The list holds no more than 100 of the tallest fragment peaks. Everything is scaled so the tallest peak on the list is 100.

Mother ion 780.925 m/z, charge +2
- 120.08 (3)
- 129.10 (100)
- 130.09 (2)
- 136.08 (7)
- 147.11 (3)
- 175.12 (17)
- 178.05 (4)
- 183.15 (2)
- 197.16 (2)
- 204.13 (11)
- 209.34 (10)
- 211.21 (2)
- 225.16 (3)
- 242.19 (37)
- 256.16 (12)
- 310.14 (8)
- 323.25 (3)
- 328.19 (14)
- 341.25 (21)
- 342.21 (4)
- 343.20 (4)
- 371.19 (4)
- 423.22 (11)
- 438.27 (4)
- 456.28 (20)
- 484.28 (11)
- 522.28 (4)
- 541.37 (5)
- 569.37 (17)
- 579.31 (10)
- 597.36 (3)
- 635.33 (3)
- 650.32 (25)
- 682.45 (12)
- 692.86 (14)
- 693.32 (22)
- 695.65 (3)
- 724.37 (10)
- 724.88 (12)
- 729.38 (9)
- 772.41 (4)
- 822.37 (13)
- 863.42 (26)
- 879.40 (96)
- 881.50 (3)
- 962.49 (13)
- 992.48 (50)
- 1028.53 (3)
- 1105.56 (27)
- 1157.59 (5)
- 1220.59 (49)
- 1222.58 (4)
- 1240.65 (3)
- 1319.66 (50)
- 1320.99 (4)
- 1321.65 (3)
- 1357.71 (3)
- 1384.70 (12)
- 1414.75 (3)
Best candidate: LKVDLIGGDQAFER
P(correct): 99%
Alternatives: none found
Modified residues: none
Matched intensity: 59%
Backbone bonds with an ion: 9 of 13
Protein: Small ribosomal subunit protein uS4 (rpsD, A0A9R0NRC1)
Organism: Amycolatopsis mediterranei
Precursor neutral mass: 1559.835 Da
Order not fixed by the main ion series: G8-D9, Q10-E13
Fragment ions: 120.08: imm(F); 175.12: y1; 225.16: b2-NH3; 242.19: b2; 323.25: b3-H2O; 328.19: internal VDL; 341.25: b3; 343.20: internal KVD; 438.27: b4-H2O; 456.28: b4; 541.37: a5; 569.37: b5; 650.32: y5; 682.45: b6; 724.37: y13^2+; 724.88: y13^2+ M+1; 772.41: parent-NH3^2+; 822.37: y7; 879.40: y8; 992.48: y9; 1105.56: y10; 1220.59: y11; 1240.65: b12-NH3; 1319.66: y12

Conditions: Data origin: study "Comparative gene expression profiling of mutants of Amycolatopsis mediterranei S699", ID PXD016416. The sample derives from Amycolatopsis mediterranei S699. Experimental condition: material: cells. The proteins were cleaved with trypsin. Recorded on Q Exactive.